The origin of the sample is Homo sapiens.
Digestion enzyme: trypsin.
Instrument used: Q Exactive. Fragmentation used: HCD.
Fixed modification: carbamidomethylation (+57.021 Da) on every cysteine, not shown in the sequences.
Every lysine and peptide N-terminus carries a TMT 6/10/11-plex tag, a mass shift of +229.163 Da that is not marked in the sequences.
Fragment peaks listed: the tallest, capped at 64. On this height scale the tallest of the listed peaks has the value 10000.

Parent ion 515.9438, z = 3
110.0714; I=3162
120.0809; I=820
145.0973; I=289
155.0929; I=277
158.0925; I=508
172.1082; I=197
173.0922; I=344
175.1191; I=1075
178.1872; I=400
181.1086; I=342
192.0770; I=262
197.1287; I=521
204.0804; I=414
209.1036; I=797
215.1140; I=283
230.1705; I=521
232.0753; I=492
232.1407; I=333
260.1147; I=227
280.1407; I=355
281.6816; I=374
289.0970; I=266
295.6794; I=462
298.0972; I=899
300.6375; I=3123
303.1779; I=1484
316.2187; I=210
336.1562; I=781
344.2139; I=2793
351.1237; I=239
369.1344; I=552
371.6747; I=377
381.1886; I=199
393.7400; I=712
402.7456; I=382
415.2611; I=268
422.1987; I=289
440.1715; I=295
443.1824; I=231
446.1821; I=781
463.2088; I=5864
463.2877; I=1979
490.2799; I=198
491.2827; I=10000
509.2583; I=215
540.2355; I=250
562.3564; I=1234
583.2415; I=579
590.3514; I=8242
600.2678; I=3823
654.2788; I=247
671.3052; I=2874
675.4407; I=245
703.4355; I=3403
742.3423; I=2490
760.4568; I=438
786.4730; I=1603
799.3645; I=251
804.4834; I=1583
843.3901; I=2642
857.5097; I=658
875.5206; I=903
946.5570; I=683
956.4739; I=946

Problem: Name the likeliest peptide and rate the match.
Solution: NFVLTAAHCAGR (confidence 99%)

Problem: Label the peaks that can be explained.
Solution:
b2+ 491.2827
b3+ 590.3514
y4+ 463.2088
y5+ 600.2678
b4+ 703.4355
immonium H 110.0714
y5++ 300.6375
y6+ 671.3052
b1+ 344.2139
y8+ 843.3901
y7+ 742.3423
a2+ 463.2877
b5-H2O+ 786.4730
b5+ 804.4834
y3+ 303.1779
a3+ 562.3564
y1+ 175.1191
y9+ 956.4739
b6+ 875.5206
HC internal 298.0972
immonium F 120.0809
AH internal 209.1036
y4-NH3+ 446.1821
y6++ 336.1562
b7+ 946.5570
b6-H2O+ 857.5097
y5-NH3+ 583.2415
AHC internal 369.1344
tag ion 230.1705
y1-NH3+ 158.0925
CA internal 232.0753
CA-CO internal 204.0804
y7++ 371.6747
AAH internal 280.1407
TA internal 173.0922
AH-CO internal 181.1086
y2+ 232.1407
AAHC internal 440.1715
y8++ 422.1987
TA-CO internal 145.0973
y2-NH3+ 215.1140
CAG internal 289.0970
y6-NH3+ 654.2788
a4+ 675.4407
a1+ 316.2187
TAAH internal 381.1886